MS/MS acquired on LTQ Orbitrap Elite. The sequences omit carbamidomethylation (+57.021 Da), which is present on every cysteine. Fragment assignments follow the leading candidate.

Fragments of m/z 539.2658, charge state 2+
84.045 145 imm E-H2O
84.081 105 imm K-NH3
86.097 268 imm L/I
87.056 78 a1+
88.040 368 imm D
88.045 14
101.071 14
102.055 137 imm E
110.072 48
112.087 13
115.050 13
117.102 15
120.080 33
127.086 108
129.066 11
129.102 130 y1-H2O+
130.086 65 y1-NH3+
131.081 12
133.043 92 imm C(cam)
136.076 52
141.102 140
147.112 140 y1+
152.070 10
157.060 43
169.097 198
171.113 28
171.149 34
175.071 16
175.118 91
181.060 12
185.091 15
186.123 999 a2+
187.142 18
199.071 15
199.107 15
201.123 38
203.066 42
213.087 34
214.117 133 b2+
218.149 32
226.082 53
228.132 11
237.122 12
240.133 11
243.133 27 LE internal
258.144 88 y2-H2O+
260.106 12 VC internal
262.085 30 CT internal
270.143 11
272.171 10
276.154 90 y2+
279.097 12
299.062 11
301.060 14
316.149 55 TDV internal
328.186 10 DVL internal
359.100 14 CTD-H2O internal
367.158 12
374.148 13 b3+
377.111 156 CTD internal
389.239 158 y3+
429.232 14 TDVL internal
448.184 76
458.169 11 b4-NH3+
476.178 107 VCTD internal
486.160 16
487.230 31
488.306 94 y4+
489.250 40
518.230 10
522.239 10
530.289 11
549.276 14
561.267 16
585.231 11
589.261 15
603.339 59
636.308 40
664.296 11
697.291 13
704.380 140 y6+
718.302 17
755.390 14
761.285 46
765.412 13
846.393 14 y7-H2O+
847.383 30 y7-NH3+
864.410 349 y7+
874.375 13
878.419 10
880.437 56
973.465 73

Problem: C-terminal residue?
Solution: That is lysine (K).

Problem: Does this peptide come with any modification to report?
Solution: No modifications to list.

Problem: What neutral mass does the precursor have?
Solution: 1076.517 Da [(m/z − 1.00728) × 2].

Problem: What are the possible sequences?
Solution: NVCTDVLEK
Confidence: 0.99

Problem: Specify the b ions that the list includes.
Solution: b2 and b3.

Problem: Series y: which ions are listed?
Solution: y1, y2, y3, y4, y6 and y7.